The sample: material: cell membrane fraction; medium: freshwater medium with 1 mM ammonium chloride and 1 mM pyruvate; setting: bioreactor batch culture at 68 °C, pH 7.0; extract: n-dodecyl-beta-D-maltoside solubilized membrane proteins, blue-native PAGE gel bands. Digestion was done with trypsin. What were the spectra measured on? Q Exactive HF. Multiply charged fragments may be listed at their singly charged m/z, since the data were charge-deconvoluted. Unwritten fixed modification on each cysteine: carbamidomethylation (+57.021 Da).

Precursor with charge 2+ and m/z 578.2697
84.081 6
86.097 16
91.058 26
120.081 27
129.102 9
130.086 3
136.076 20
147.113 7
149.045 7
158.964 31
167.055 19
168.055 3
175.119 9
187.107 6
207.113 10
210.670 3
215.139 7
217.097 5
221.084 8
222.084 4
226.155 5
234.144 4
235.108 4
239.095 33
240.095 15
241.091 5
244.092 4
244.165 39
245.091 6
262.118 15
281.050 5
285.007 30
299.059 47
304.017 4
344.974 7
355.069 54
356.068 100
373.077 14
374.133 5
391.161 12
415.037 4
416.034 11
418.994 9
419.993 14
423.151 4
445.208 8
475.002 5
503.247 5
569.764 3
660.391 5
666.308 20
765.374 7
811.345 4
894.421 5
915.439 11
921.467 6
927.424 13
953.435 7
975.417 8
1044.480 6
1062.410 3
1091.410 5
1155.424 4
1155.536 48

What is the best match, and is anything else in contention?
FNEVYGSDPK (99%)

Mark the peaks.
84.081 = imm K-17, 120.081 = imm F, 129.102 = y(1)-18, 130.086 = y(1)-17, 136.076 = imm Y, 147.113 = y(1), 226.155 = y(2)-18, 244.165 = y(2), 245.091 = b(2)-17, 262.118 = b(2), 374.133 = b(3)-17, 391.161 = b(3), 423.151 = YGSD internal, 503.247 = y(5), 666.308 = y(6), 765.374 = y(7), 894.421 = y(8), 1155.536 = p

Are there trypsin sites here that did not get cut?
No missed cleavages.

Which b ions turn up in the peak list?
b2 and b3.